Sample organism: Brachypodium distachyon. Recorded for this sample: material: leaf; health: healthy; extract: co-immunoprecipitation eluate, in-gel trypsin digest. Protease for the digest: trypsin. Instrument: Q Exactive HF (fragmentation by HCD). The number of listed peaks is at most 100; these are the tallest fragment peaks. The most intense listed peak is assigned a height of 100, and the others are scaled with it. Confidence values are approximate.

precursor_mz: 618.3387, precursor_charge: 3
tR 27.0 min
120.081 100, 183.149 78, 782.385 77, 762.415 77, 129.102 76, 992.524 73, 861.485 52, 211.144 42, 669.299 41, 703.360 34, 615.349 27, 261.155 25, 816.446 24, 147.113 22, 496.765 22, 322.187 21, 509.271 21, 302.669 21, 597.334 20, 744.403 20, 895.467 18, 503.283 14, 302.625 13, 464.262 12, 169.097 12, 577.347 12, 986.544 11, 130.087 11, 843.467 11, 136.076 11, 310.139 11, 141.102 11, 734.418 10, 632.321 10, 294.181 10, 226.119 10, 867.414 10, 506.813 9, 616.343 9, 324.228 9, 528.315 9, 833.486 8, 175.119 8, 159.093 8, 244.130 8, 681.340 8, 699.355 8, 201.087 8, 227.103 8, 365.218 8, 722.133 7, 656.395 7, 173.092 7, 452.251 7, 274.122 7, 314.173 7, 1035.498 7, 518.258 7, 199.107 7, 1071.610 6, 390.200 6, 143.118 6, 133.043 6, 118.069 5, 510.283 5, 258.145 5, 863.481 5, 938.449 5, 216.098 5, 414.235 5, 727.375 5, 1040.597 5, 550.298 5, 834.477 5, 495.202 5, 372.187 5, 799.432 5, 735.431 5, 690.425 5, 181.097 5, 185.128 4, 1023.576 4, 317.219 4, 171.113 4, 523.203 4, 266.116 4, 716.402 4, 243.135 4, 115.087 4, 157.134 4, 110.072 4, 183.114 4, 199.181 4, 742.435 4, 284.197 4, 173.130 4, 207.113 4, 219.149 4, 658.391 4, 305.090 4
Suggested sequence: KGTIGASFVPILC[+57.0215]GSAFK
P(correct): 99%
Competing matches: none
PTMs: carbamidomethylation on C13 | Calculated mass: 1851.9917 Da | Error: +1.4 ppm | Source protein: Elongation factor G, chloroplastic (LOC100820968, A0A0Q3E7E5) | Protein positions: 318-335 | Taxon: Brachypodium distachyon | Order not shown by the fragments: K1-I4, G5-A6
Interpreted peaks:
- 147.11: y1
- 294.18: y2
- 365.22: y3
- 183.11: y3^2+
- 452.25: y4
- 509.27: y5
- 669.30: y6
- 782.39: y7
- 895.47: y8
- 992.52: y9
- 496.77: y9^2+
- 727.38: y14^2+
- 528.32: b6
- 615.35: b7
- 762.42: b8
- 861.49: b9
- 1071.61: b11
- 129.10: y1-H2O
- 130.09: y1-NH3
- 169.10: b2-NH3
- 597.33: b7-H2O
- 744.40: b8-H2O
- 843.47: b9-H2O
- 734.42: a8
- 833.49: a9
- 143.12: int. IG-CO
- 171.11: int. IG
- 183.15: int. PI-CO
- 211.14: int. PI
- 216.10: int. GAS
- 274.12: int. LC[+57.0215]
- 305.09: int. C[+57.0215]GS
- 324.23: int. PIL
- 120.08: Imm-F
- 133.04: Imm-C(cam)